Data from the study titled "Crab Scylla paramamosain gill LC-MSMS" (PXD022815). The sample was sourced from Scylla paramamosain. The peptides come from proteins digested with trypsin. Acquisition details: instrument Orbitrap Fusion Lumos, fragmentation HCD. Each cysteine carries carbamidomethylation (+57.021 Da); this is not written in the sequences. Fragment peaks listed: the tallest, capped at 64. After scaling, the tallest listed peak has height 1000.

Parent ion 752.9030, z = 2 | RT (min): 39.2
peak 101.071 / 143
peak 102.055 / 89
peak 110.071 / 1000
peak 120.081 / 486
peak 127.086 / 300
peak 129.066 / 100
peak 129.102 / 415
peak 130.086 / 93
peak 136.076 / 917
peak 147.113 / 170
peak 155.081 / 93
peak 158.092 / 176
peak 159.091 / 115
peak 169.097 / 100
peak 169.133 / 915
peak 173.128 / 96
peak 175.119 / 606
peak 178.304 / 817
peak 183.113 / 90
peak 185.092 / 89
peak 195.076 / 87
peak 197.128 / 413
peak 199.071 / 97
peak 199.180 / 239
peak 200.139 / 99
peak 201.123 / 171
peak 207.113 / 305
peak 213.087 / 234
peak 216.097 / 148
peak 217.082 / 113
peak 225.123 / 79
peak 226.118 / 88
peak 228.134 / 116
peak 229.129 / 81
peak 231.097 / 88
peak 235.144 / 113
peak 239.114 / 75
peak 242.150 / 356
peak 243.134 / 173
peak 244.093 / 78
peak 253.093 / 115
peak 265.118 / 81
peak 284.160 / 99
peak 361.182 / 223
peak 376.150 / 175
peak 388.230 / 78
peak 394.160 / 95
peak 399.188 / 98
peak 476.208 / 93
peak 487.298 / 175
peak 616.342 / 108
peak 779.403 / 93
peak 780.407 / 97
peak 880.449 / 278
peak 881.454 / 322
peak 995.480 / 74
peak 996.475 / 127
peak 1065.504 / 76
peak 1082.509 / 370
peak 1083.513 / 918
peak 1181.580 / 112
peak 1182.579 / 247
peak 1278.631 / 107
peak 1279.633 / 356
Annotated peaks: y1 +R at 175.119 | y4 +AAA at 388.230 | y5 +V at 487.298 | y6 +E at 616.342 | y7 +Y at 779.403 | y8 +T at 880.449 | y9 +D at 995.480 | y10 +S at 1082.509 | y11 +V at 1181.580 | y12 +P at 1278.631 | y1-17 at 158.092 | y2-17 at 229.129 | a2 at 199.180 | internal-VAA at 242.150 | internal-PVS at 284.160 | internal-TYE-18 at 376.150 | internal-TYE at 394.160 | internal-PVSD at 399.188 | imm E at 102.055 | imm Y at 136.076
Possible sequences:
1) IIPVSDTYEVAAAR (0.99)
Mods: none
Theoretical neutral mass: 1503.7933 Da
Explained intensity: 30%
Bonds covered: 10 of 13
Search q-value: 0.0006
Species: Scylla paramamosain
Order not shown by the fragments: none